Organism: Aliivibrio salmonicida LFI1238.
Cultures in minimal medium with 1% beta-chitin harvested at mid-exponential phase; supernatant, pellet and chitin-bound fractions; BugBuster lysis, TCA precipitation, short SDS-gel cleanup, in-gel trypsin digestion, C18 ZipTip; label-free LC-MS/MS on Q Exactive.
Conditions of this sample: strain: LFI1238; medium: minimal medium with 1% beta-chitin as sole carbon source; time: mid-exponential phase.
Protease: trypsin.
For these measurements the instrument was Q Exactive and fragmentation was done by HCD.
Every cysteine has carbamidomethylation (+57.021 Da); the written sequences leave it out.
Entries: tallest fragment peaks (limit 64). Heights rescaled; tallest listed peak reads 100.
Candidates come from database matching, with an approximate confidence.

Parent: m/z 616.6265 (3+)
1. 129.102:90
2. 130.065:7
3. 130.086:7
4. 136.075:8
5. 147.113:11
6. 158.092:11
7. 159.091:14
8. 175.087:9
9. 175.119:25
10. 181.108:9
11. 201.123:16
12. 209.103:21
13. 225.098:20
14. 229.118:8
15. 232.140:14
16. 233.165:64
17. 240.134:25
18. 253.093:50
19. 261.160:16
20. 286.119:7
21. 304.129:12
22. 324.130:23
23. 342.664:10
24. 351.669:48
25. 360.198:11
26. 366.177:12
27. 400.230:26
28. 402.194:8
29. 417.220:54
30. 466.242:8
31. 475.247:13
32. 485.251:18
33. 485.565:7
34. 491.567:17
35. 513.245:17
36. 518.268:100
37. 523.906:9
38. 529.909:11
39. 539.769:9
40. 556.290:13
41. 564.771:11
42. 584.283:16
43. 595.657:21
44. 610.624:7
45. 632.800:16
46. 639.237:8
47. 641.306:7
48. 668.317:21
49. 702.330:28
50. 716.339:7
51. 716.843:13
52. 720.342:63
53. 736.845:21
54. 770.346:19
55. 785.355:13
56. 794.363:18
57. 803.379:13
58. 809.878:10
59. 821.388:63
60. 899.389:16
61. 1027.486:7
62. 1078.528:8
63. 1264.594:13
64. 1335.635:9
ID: FLDHAGEEKTW[+15.9949]TGQGR
Certainty: high, 90%
Mods: oxidation on W11; Mass error: -1.2 ppm; Matched intensity: 79%; Cleavages seen: 14 of 15; Source protein: DNA-binding protein (VSAL_I2145, B6EIG2); Observed mass: 1846.858 Da; Order not shown by the fragments: F1-L2
What each peak is: y1-NH3 at 158.092 | imm(W) at 159.091 | y1 at 175.119 | HA-CO internal at 181.108 | LD-CO internal at 201.123 | HA internal at 209.103 | DH-CO internal at 225.098 | LD internal at 229.118 | y2 at 232.140 | a2 at 233.165 | DH internal at 253.093 | b2 at 261.160 | TW[+15.9949]-H2O internal at 286.119 | TW[+15.9949] internal at 304.129 | DHA internal at 324.130 | y6-H2O++ at 351.669 | y3 at 360.198 | LDH internal at 366.177 | y7-H2O++ at 402.194 | y4 at 417.220 | y8-H2O++ at 466.242 | y8++ at 475.247 | a4 at 485.251 | y13+++ at 491.567 | b4 at 513.245 | y5 at 518.268 | y14+++ at 529.909 | y9++ at 539.769 | a5 at 556.290 | b10++ at 564.771 | b5 at 584.283 | precursor-H2O+++ at 610.624 | y11++ at 632.800 | b6 at 641.306 | y12++ at 668.317 | y6-H2O at 702.330 | y6 at 720.342 | y13++ at 736.845 | b7 at 770.346 | y14-H2O++ at 785.355 | y14++ at 794.363 | y7-H2O at 803.379 | y7 at 821.388 | b8 at 899.389 | b9 at 1027.486 | y9 at 1078.528 | y11 at 1264.594 | y12 at 1335.635